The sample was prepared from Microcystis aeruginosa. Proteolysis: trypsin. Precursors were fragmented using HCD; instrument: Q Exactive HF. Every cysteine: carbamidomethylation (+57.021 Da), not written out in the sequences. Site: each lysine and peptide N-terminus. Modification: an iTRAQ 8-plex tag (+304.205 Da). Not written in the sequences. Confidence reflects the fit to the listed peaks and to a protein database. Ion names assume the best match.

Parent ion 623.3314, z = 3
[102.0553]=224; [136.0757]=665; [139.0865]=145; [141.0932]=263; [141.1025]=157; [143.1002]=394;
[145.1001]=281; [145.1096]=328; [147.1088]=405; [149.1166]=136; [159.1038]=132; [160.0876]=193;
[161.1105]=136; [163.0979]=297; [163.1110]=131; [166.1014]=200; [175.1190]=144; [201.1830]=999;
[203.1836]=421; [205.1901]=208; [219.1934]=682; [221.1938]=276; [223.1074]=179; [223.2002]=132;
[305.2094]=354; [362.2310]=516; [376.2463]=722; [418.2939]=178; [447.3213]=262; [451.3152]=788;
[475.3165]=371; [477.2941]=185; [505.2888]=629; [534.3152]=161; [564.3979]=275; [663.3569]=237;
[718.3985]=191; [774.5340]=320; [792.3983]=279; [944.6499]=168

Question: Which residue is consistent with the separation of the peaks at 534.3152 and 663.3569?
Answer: The interval measures 129.0417 and matches glutamate (E), residue mass 129.0426.

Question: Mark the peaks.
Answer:
  102.0553 imm E
  136.0757 imm Y
  305.2094 cleaved tag
  451.3152 y1+
  534.3152 b2+
  564.3979 y2+
  663.3569 b3+
  792.3983 b4+

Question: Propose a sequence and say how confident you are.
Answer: TQEEFSYDLK
P(correct): 99%

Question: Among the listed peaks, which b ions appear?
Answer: b2, b3 and b4.

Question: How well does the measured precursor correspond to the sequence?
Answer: Since the calculated m/z is 623.3348, the error works out to -5.4 ppm.

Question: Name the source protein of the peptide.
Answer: Polysaccharide export ABC-transporter ATP-binding subunit (MAE_42490, B0JSB3), residues 16 to 25.

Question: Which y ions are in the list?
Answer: y1 and y2.